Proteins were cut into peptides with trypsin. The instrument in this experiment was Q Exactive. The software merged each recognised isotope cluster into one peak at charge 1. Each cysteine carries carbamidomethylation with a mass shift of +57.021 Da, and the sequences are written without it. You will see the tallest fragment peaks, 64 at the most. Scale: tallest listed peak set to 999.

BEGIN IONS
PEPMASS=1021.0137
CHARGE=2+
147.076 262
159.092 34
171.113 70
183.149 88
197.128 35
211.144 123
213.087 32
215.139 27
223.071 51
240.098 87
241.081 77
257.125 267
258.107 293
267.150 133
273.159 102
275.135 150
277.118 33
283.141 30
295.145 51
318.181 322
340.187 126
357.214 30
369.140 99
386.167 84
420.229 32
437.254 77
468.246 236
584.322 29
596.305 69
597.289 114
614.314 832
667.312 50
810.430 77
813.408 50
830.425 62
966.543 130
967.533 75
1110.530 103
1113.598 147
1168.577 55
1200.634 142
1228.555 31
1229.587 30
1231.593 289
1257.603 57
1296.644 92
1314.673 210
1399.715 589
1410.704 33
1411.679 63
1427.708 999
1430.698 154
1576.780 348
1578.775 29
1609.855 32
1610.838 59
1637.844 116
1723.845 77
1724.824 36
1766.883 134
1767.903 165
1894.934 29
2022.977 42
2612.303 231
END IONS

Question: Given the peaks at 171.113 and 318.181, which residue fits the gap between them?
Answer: Measured gap 147.068 versus residue mass 147.068: a match to phenylalanine (F).

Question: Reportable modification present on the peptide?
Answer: No, there is none to report.

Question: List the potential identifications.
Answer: GLFFFDNSFRPVPLEQQ
Chance of being right: 0.99
Next best: n/a

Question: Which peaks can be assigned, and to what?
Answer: 147.076 -> y1; 171.113 -> b2; 183.149 -> int. PL-CO; 197.128 -> int. PV; 211.144 -> int. PL; 257.125 -> y2-H2O; 258.107 -> y2-NH3; 267.150 -> int. FF-CO; 275.135 -> y2; 295.145 -> int. FF; 318.181 -> b3; 340.187 -> int. PLE; 386.167 -> y3-H2O; 468.246 -> int. PLEQ; 596.305 -> y5-H2O; 597.289 -> y5-NH3; 614.314 -> y5; 810.430 -> y7; 966.543 -> y8; 1113.598 -> y9; 1200.634 -> y10; 1231.593 -> b10; 1314.673 -> y11; 1399.715 -> a12; 1411.679 -> y12-H2O; 1427.708 -> b12; 1576.780 -> y13; 1609.855 -> a14; 1637.844 -> b14; 1723.845 -> y14; 1766.883 -> b15; 1894.934 -> b16

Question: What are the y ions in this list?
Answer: y1, y2, y5, y7, y8, y9, y10, y11, y13 and y14.

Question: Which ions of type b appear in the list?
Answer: b2, b3, b10, b12, b14, b15 and b16.

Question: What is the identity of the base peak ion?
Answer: That peak, m/z 1427.708, is b12: the first 12 residues (GLFFFDNSFRPV), charge 1+.